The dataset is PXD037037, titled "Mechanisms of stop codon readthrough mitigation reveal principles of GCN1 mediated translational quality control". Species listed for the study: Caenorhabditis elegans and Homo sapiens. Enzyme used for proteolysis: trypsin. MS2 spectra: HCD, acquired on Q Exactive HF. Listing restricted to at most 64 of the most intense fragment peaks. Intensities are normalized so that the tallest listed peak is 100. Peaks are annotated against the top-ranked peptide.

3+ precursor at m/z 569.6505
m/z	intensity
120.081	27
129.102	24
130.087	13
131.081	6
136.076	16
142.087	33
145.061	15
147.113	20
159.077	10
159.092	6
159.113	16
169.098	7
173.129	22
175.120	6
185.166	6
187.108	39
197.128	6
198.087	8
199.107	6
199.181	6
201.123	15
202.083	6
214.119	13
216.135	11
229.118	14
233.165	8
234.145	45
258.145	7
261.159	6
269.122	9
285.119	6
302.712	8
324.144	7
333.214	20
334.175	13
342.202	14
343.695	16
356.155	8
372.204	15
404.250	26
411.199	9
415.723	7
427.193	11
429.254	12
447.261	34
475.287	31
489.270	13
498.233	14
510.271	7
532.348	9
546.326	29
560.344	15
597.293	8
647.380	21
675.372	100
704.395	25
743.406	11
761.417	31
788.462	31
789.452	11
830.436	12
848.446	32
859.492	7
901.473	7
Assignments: 147.113 is y1 +K, 234.145 is y2 +S, 333.214 is y3 +V, 404.250 is y4 +A, 475.287 is y5 +A, 546.326 is y6 +A, 647.380 is y7 +T, 704.395 is y8 +G, 761.417 is y9 +G, 848.446 is y10 +S, 334.175 is b2 +K[Carboxymethyl]F, 447.261 is b3 +L, 560.344 is b4 +I, 675.372 is b5 +D, 788.462 is b6 +L, 859.492 is b7 +A, 129.102 is y1-H2O, 130.087 is y1-NH3, 216.135 is y2-H2O, 343.695 is y8-H2O++, 743.406 is y9-H2O, 372.204 is y9-H2O++, 830.436 is y10-H2O, 415.723 is y10-H2O++, 901.473 is y11-H2O, 159.077 is b2-NH3++, 429.254 is b3-H2O, 159.113 is a1, 532.348 is a4, 145.061 is internal SG, 169.098 is internal VS-H2O, 187.108 is internal VS, 201.123 is internal ID-CO, 202.083 is internal SGG, 214.119 is internal AAA, 229.118 is internal ID, 233.165 is internal FL-CO, 258.145 is internal AVS, 261.159 is internal FL, 342.202 is internal LID, 489.270 is internal FLID, 120.081 is imm(F)
First choice: K[Carboxymethyl]FLIDLASGGTAAAVSK 75% or something else 25%
Measured neutral mass: 1705.930 Da